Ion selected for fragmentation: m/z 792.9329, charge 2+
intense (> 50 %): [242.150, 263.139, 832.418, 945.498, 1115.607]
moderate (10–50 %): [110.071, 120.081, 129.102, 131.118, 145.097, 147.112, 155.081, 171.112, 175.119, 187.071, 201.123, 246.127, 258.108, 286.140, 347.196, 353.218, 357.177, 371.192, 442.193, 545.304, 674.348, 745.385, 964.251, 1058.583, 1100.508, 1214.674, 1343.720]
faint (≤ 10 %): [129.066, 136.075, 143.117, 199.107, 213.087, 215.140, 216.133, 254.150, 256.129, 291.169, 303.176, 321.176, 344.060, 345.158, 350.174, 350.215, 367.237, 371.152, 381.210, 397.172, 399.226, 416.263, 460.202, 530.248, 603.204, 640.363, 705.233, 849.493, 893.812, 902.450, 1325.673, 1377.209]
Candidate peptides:
- LQEVGILSAEELQR 99%
PTMs: none
Chemical formula: C68H117N19O24
Calculated monoisotopic mass: 1583.8519 Da
Mass error: -0.4 ppm
Share of listed intensity explained: 56%
Protein: Plectin (PLEC, A0A8I3N0L9)
Residues: 2737-2750
Species: Canis lupus
Peak annotations: 143.117 int. GI-CO, 171.112 int. GI, 175.119 y(1), 201.123 int. LS, 242.150 b(2), 258.108 int. QE, 286.140 int. EVG, 303.176 y(2), 357.177 int. QEV, 371.192 b(3), 399.226 int. EVGI, 416.263 y(3), 545.304 y(4), 640.363 b(6), 674.348 y(5), 745.385 y(6), 832.418 y(7), 945.498 y(8), 1058.583 y(9), 1115.607 y(10), 1214.674 y(11), 1343.720 y(12)

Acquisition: The sample was taken from Canis lupus familiaris. Digest: trypsin. What were the spectra measured on? Q Exactive Plus.